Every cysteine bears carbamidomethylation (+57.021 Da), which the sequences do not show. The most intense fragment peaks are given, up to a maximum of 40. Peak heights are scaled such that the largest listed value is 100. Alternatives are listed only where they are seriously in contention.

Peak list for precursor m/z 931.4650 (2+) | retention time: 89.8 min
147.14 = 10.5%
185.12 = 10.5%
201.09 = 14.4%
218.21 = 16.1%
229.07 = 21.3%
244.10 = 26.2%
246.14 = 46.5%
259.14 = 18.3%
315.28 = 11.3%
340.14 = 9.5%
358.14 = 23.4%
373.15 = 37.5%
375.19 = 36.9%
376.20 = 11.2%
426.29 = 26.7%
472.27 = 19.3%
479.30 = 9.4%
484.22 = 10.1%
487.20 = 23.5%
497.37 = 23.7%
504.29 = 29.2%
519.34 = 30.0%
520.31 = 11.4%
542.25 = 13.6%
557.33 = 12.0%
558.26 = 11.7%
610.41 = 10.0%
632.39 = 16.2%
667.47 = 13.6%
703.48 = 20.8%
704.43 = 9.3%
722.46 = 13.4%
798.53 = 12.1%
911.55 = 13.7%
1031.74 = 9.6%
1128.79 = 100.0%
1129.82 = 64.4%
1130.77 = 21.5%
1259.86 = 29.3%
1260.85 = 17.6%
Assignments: 1128.79 y11 | 1129.82 y11 isotope | 246.14 b2 | 375.19 b3 | 519.34 y5 | 1259.86 y12 | 504.29 b4 | 487.20 b4-NH3 | 358.14 b3-NH3 | 229.07 b2-NH3 | 703.48 y7 | 1260.85 y12 isotope | 632.39 y6 | 218.21 y2 | 201.09 y2-NH3 | 520.31 y5 isotope | 376.20 b3 isotope | 147.14 y1 | 1031.74 y10 | 704.43 y7 isotope
Match: MNEEVMPSIQALGMLAK, 0.99
PTMs: none
Monoisotopic mass: 1860.9148 Da
Error: +0.4 ppm
Share of listed intensity explained: 63%
Bond coverage: 11 of 16
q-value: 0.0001
Observed mass: 1860.915 Da

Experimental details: Cleavage enzyme: trypsin. Spectra were acquired by HCD fragmentation. MS2 resolution: low (0.5 m/z tolerance).